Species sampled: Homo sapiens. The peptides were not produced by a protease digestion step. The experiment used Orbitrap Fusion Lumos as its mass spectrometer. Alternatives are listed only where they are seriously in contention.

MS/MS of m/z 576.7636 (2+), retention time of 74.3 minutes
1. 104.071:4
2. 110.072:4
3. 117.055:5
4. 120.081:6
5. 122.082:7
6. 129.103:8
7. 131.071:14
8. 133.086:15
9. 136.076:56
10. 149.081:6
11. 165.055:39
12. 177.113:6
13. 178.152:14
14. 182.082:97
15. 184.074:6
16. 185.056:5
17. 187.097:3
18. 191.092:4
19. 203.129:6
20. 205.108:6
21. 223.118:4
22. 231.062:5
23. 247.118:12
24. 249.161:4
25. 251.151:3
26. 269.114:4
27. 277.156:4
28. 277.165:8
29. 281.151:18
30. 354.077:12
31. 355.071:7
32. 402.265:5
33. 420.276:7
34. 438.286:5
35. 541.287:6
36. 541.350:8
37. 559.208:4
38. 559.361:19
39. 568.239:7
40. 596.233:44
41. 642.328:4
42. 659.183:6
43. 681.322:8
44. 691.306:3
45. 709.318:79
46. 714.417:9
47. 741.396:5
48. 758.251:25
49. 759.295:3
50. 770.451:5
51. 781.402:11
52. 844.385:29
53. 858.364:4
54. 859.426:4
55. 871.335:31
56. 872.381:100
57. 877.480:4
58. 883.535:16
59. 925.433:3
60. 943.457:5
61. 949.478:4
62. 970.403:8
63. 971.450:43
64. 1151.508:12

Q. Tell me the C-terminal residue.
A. Tyrosine, Y.

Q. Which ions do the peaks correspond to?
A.
182.082,y1 +Y
281.151,y2 +V
231.062,b2 +DD
596.233,b5 +DIH
709.318,b6 +I
872.381,b7 +Y
971.450,b8 +V
691.306,b6-H2O
568.239,a5
681.322,a6
844.385,a7
943.457,a8
249.161,internal IY-CO
251.151,internal IH
277.156,internal IY
110.072,imm H
136.076,imm Y

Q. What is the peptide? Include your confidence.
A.
#1 DDDIHIYVY: 99%

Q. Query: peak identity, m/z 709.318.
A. For m/z 709.318, the assignment is b6: the first 6 residues (DDDIHI), charge 1+.

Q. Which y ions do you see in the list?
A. y1 and y2.

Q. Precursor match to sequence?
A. The error is -0.7 ppm, given a calculated m/z of 576.7640.

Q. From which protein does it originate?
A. Spindlin-4 (SPIN4, Q56A73), residues 235 to 243.